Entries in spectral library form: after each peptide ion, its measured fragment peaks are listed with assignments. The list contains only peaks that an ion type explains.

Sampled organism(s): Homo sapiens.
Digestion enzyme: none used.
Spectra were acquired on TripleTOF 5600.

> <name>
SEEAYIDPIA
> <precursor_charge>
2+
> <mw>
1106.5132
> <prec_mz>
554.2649
m/z (Th)  I(rel)    Annotation
136.076   79.5      immonium Y
189.086   18.1      a2
217.083   43.8      b2
300.191   23.9      y3
326.173   16.8      int(IDP)
346.125   20.3      b3
397.217   24.0      y4-H2O
415.222   35.8      y4
417.158   100.0     b4
562.211   32.6      b5-H2O
580.231   64.4      b5
693.313   64.1      b6
790.331   17.7      b7-H2O
808.335   30.4      b7
905.394   31.6      b8
1018.486  22.7      b9
Posterior probability: 0.99

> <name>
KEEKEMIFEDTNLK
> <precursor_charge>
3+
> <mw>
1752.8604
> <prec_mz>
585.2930
m/z (Th)  I(rel)    Annotation
120.080   44.1      immonium F
129.102   81.4      y1-H2O
240.138   22.8      b2-H2O
260.195   9.0       y2
475.279   10.7      y4
579.622   32.4      p-NH3+++
590.306   52.9      y5
719.363   28.1      y6
775.353   19.6      b6
804.391   12.0      b13++
866.424   100.0     y7
871.411   9.3       b7-NH3
888.443   11.3      b7
979.506   8.6       y8
1035.506  5.8       b8
1110.544  18.3      y9
1239.573  6.0       y10
Posterior probability: 0.99

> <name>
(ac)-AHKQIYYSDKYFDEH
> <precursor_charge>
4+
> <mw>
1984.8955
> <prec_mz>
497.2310
m/z (Th)  I(rel)    Annotation
110.073   15.6      immonium H
120.082   6.2       immonium F
136.076   24.5      immonium Y
156.077   11.1      y1
223.115   2.4       a2
251.111   8.4       b2
267.109   9.5       y2-H2O
285.118   7.6       y2
331.160   1.7       int(SDK)
366.126   1.5       int(YSD)
379.207   4.4       b3
400.141   3.3       y3
489.262   1.7       b4-H2O
494.225   2.9       int(YSDK)
520.728   2.4       y8++
547.214   14.4      y4
592.355   7.2       a5
620.341   7.4       b5
710.266   8.6       y5
755.419   10.4      a6
783.419   3.7       b6
838.380   2.8       y6
1040.435  1.9       y8
1203.479  11.9      y9
1366.568  7.9       y10
1701.790  2.4       b13
1872.840  3.8       y14
1985.899  100.0     p
Posterior probability: 0.99

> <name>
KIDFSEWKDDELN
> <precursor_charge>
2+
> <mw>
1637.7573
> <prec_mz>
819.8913
m/z (Th)  I(rel)    Annotation
133.064   55.9      y1
357.217   68.7      b3
753.875   63.4      b12++
906.441   88.2      b7
1034.543  45.7      b8
1265.537  32.3      y10-NH3
1282.573  81.1      y10
1380.562  27.0      y11-NH3
1393.643  100.0     b11
1397.611  66.7      y11
Posterior probability: 0.99

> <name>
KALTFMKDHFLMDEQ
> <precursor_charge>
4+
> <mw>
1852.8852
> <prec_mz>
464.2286
m/z (Th)  I(rel)    Annotation
102.056   66.5      immonium E
104.053   28.6      immonium M
110.073   20.3      immonium H
120.081   82.3      immonium F
130.050   86.8      y1-NH3
147.074   32.9      y1
183.111   12.3      b2-NH3
313.222   21.0      b3
396.261   17.2      b4-H2O
526.936   46.5      b13+++
528.279   18.9      b9-NH3++
536.780   24.0      b9++
561.343   17.5      b5
569.949   100.0     b14+++
610.323   15.5      b10++
666.861   35.5      b11++
732.378   22.6      b12++
789.890   31.4      b13++
854.422   12.1      b14++
1219.617  29.3      b10
1332.689  22.4      b11
1578.750  32.4      b13
1707.779  45.9      y14-H2O
Posterior probability: 0.99